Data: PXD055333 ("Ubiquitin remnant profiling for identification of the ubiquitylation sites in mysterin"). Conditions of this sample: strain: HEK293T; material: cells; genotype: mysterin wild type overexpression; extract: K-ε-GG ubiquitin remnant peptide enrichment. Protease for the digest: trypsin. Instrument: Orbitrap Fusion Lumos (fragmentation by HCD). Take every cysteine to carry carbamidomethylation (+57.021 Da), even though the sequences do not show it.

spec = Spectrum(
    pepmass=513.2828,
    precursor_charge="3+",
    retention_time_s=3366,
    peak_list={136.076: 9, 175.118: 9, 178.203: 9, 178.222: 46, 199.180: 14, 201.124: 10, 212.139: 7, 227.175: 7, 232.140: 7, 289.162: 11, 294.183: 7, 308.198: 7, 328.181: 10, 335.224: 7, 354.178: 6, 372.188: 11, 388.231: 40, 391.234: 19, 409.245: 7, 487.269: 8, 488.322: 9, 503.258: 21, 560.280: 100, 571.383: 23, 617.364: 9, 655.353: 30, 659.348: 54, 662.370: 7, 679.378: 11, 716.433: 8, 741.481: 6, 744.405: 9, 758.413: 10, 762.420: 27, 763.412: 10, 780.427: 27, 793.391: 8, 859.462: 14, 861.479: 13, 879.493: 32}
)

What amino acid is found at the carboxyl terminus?
Arginine, symbol R.

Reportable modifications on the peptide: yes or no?
Yes. What should be reported: a diglycine remnant of ubiquitin on K2.

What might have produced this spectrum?
EK[+114.0429]PPITVVGDVGGR
Probability: 0.99

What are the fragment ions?
175.12 (y1); 232.14 (y2); 289.16 (y3); 388.23 (y4); 503.26 (y5); 560.28 (y6); 659.35 (y7); 758.41 (y8); 859.46 (y9); 372.19 (b2); 679.38 (b5); 780.43 (b6); 879.49 (b7); 354.18 (b2-H2O); 762.42 (b6-H2O); 861.48 (b7-H2O); 201.12 (int TV); 308.20 (int PPI); 409.25 (int PPIT)

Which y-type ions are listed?
y1, y2, y3, y4, y5, y6, y7, y8 and y9.

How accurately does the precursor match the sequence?
We calculate m/z 513.2826, so the error is +0.4 ppm.

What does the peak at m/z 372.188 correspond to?
The ion observed at m/z 372.188 is b2. It represents the first 2 residues (EK), charge 1+.